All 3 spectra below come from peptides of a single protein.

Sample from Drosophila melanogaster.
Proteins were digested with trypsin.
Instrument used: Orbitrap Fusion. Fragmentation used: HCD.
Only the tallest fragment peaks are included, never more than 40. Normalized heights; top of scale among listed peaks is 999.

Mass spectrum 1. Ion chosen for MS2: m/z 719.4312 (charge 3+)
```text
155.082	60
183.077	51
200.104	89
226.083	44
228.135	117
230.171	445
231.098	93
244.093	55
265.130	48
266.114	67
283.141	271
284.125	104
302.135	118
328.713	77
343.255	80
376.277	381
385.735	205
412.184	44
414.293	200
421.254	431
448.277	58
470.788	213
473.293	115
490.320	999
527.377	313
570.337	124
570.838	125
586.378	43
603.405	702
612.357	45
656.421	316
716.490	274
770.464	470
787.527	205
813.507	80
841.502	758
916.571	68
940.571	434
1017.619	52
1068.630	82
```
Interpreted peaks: 200.104 internal QA | 226.083 internal EN-H2O | 228.135 internal VQ | 230.171 intact tag | 231.098 internal TE | 244.093 internal EN | 284.125 internal ATE-H2O | 302.135 internal ATE | 343.255 b1+ | 376.277 y1+ | 414.293 b2+ | 473.293 y2-NH3+ | 490.320 y2+ | 527.377 b3+ | 586.378 y3-NH3+ | 603.405 y3+ | 656.421 b4+ | 716.490 y4+ | 770.464 b5+ | 787.527 y5+ | 813.507 a6+ | 841.502 b6+ | 916.571 y6+ | 940.571 b7+ | 1017.619 y7+ | 1068.630 b8+
Ranked matches: {"[TMT6plex]-LAIENAVQATEALLNK[TMT6plex]": "almost certain"}

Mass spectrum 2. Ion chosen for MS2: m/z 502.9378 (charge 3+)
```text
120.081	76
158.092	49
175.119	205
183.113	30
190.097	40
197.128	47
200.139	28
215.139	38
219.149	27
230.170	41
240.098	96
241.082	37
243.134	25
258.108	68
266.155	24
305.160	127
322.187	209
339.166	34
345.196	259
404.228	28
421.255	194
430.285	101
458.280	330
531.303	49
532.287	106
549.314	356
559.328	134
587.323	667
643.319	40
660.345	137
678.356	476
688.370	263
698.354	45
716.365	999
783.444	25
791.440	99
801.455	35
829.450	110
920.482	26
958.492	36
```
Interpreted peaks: 120.081 Imm-F | 158.092 y1-NH3+ | 175.119 y1+ | 215.139 internal LE-CO | 230.170 intact tag | 240.098 internal EQ-H2O | 243.134 internal LE | 258.108 internal EQ | 305.160 y2-NH3+ | 322.187 y2+ | 345.196 b1+ | 404.228 y3-NH3+ | 421.255 y3+ | 430.285 a2+ | 458.280 b2+ | 531.303 y4-H2O+ | 532.287 y4-NH3+ | 549.314 y4+ | 559.328 a3+ | 587.323 b3+ | 660.345 y5-H2O+ | 678.356 y5+ | 688.370 a4+ | 698.354 b4-H2O+ | 716.365 b4+ | 791.440 y6+ | 801.455 a5+ | 829.450 b5+ | 920.482 y7+ | 958.492 b6+
Ranked matches: {"[TMT6plex]-DLEEIEQVFR": "almost certain"}

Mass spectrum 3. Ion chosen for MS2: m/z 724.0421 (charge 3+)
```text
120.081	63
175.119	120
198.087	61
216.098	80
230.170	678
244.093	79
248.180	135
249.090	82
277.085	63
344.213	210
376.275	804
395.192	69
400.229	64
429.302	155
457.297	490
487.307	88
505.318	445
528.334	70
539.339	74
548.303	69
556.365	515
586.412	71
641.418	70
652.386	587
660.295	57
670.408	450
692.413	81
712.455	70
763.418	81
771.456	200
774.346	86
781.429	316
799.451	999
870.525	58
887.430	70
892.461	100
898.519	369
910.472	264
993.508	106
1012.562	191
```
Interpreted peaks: 120.081 Imm-F | 198.087 internal NT-H2O | 216.098 internal NT | 230.170 intact tag | 244.093 internal NE | 249.090 internal TM[Oxidation] | 277.085 internal M[Oxidation]E | 344.213 b1+ | 376.275 y1+ | 429.302 a2+ | 457.297 b2+ | 487.307 y2-H2O+ | 505.318 y2+ | 539.339 b3-NH3+ | 556.365 b3+ | 652.386 y3+ | 670.408 b4+ | 763.418 y4-H2O+ | 771.456 a5+ | 781.429 y4+ | 799.451 b5+ | 870.525 a6+ | 892.461 y5-H2O+ | 898.519 b6+ | 910.472 y5+ | 993.508 y6-CH4SO+ | 1012.562 b7+
Ranked matches: {"[TMT6plex]-NIVNEVNTM[Oxidation]EEFEK[TMT6plex]": "almost certain"}

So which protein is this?
Muscle-specific protein 300 kDa (Msp300, M9MRD1).